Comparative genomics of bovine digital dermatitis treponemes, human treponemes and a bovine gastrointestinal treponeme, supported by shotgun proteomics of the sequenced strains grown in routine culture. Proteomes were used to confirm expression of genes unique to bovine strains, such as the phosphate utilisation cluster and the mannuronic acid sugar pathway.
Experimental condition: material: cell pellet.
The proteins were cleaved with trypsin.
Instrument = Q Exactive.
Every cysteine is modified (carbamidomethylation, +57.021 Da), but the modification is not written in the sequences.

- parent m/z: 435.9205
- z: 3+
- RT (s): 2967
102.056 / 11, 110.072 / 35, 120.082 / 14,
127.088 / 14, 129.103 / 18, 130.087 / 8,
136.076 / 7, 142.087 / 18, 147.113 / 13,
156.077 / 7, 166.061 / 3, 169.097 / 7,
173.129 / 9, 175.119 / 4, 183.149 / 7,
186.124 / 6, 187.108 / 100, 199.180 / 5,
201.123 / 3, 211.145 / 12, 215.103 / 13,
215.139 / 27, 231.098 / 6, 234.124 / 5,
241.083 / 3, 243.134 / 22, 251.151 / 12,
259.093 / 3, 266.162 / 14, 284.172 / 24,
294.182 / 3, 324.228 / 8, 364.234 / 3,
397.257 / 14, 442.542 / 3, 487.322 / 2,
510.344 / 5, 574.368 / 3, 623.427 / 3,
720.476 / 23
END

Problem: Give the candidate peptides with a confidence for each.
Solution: DVLEEPLIIHK, probability 99%

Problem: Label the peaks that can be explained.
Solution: {"a2": 187.108, "immonium H": 110.072, "internal LE-CO": 215.139, "y2": 284.172, "y6": 720.476, "internal LE": 243.134, "y1-H2O": 129.103, "y3": 397.257, "y2-H2O": 266.162, "b2": 215.103, "y1": 147.113, "internal PL": 211.145, "internal IH": 251.151, "immonium E": 102.056, "y1-NH3": 130.087, "internal PLI": 324.228, "internal PL-CO": 183.149, "internal EE-CO": 231.098, "y4": 510.344, "internal EE": 259.093, "y5": 623.427, "internal IIH": 364.234, "internal EE-H2O": 241.083}

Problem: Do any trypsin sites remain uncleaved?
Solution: None were missed.

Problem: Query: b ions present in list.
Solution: b2.